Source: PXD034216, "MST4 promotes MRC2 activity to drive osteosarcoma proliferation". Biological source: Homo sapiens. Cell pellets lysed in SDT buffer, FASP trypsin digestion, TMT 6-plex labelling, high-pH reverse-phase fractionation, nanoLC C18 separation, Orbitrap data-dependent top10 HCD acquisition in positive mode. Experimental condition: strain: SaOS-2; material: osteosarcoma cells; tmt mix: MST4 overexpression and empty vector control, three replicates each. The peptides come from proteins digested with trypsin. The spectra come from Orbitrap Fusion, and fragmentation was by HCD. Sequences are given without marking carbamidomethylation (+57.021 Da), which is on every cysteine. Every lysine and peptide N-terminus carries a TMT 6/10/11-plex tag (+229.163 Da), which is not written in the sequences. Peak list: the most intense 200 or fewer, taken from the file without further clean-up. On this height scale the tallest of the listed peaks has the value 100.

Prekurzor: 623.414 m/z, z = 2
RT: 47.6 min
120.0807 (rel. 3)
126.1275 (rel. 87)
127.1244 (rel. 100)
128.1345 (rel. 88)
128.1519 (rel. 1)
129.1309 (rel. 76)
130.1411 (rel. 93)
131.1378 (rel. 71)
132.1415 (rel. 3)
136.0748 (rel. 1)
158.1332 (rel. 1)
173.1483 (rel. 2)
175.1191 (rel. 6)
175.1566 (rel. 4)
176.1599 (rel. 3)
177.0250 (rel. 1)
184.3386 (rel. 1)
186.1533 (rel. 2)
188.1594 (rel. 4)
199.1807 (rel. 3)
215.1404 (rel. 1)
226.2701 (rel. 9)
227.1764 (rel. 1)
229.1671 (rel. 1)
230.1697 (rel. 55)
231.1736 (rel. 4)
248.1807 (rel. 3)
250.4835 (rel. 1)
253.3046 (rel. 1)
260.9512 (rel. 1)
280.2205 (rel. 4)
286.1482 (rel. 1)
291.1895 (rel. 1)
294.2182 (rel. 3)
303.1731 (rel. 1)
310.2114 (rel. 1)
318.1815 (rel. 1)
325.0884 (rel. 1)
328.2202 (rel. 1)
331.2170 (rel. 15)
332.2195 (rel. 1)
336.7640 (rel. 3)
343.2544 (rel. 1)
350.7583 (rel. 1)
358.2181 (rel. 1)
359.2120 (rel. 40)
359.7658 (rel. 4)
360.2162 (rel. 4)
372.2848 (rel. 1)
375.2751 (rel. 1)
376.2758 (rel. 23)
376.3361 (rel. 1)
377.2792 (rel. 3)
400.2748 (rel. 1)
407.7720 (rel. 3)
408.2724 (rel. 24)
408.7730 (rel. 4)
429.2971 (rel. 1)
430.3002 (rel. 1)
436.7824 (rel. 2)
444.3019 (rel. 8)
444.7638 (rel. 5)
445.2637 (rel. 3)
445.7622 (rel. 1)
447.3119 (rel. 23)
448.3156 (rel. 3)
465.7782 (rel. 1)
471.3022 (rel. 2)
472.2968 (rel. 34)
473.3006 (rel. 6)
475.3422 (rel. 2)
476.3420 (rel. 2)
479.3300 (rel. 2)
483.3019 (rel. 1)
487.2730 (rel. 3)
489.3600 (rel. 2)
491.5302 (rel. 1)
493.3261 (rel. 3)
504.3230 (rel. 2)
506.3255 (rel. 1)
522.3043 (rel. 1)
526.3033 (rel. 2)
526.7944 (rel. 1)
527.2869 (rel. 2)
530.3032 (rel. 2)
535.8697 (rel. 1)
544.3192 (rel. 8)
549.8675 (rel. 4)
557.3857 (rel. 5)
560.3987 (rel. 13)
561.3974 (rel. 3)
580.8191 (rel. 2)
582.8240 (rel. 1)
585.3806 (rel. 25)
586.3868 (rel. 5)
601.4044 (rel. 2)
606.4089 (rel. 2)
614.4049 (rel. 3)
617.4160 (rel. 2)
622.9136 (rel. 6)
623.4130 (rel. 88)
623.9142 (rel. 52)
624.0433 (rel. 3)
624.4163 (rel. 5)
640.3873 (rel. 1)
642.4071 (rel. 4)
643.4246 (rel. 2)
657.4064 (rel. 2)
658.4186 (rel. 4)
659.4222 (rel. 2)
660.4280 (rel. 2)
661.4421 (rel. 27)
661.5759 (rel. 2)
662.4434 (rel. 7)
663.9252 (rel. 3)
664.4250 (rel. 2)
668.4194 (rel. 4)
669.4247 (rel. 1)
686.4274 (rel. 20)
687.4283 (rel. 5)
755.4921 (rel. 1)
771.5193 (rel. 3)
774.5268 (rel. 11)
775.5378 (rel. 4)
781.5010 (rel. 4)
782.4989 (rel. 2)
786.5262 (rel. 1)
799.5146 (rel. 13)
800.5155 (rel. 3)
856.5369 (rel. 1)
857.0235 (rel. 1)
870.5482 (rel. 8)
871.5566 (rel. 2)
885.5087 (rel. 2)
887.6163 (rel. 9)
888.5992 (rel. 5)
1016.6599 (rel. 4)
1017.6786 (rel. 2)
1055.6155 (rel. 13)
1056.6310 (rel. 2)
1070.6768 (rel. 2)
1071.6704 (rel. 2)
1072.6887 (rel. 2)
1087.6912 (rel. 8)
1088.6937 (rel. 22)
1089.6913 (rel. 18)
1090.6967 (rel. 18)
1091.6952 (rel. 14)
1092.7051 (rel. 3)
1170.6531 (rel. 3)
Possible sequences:
1. ELITLAK	99%
PTMs: only the fixed ones
Chemical formula: C52[13C]8H106N10[15N]2O15
Share of listed intensity explained: 76%
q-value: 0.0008
Protein: Uridine 5'-monophosphate synthase (UMPS, P11172)
Residues: 297-303
Measured neutral mass: 1244.813 Da
Identified fragments: reporter at 126.1275, reporter at 127.1244, reporter at 128.1345, reporter at 129.1309, reporter at 130.1411, reporter at 131.1378, reporter 13C at 132.1415, int LI-CO at 199.1807, int IT at 215.1404, int LI at 227.1764, tag ion at 230.1697, tag ion 13C at 231.1736, int LIT-H2O at 310.2114, int LIT at 328.2202, a1 at 331.2170, a1 13C at 332.2195, b1 at 359.2120, b1 13C at 360.2162, y1 at 376.2758, y1 13C at 377.2792, y2 at 447.3119, y2 13C at 448.3156, b2 at 472.2968, b2 13C at 473.3006, a3 at 557.3857, y3 at 560.3987, y3 13C at 561.3974, b3 at 585.3806, b3 13C at 586.3868, precursor-H2O(2+) at 614.4049, precursor(2+) at 623.4130, precursor(2+) 13C at 623.9142, precursor(2+) 13C2 at 624.4163, y4 at 661.4421, y4 13C at 662.4434, b4-H2O at 668.4194, b4-H2O 13C at 669.4247, b4 at 686.4274, b4 13C at 687.4283, a5 at 771.5193, y5 at 774.5268, b5-H2O at 781.5010, b5-H2O 13C at 782.4989, b5 at 799.5146, b5 13C at 800.5155, b6 at 870.5482, b6 13C at 871.5566, y6 at 887.6163